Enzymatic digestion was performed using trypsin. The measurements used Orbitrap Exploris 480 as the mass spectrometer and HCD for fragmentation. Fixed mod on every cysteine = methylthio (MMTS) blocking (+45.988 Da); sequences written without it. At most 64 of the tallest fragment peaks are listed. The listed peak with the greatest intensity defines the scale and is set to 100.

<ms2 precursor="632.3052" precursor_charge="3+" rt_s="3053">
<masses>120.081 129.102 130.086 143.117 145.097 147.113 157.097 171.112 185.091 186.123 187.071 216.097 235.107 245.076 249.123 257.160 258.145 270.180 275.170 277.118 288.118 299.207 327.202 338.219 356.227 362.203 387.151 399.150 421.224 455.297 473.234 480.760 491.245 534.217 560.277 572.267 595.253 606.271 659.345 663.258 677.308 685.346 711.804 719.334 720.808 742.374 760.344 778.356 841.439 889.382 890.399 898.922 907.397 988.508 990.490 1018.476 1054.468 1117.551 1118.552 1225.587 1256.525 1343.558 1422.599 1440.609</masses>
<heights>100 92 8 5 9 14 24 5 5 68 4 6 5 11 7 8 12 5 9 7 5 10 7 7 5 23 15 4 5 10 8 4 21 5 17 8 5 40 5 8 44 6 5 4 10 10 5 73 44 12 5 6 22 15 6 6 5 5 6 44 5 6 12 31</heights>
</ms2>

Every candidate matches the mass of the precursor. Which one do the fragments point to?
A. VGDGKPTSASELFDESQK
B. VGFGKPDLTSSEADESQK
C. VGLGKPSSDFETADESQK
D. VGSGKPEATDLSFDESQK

Best fit: C
Tally of matched b and y ions: 7 for A, 7 for B, 21 for C and 6 for D.

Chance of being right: 99%
Annotated peaks: [(147.11, "y1"), (275.17, "y2"), (362.20, "y3"), (491.25, "y4"), (606.27, "y5"), (677.31, "y6"), (778.36, "y7"), (907.40, "y8"), (1054.47, "y9"), (1256.53, "y11"), (1343.56, "y12"), (1440.61, "y13"), (720.81, "y13^2"), (157.10, "b2"), (270.18, "b3"), (327.20, "b4"), (455.30, "b5"), (841.44, "b9"), (421.22, "b9^2"), (988.51, "b10"), (1117.55, "b11"), (130.09, "y1-NH3"), (257.16, "y2-H2O"), (258.15, "y2-NH3"), (473.23, "y4-H2O"), (760.34, "y7-H2O"), (889.38, "y8-H2O"), (1422.60, "y13-H2O"), (711.80, "y13-H2O^2"), (129.10, "a2"), (299.21, "a4"), (143.12, "int. GL-CO"), (171.11, "int. GL"), (185.09, "int. PS"), (186.12, "int. GK"), (187.07, "int. AD"), (216.10, "int. SQ"), (245.08, "int. DE"), (249.12, "int. FE-CO"), (277.12, "int. FE"), (288.12, "int. TAD"), (356.23, "int. GLGK"), (387.15, "int. PSSD"), (534.22, "int. PSSDF"), (663.26, "int. PSSDFE"), (120.08, "immonium F"), (1118.55, "b11 M+1")]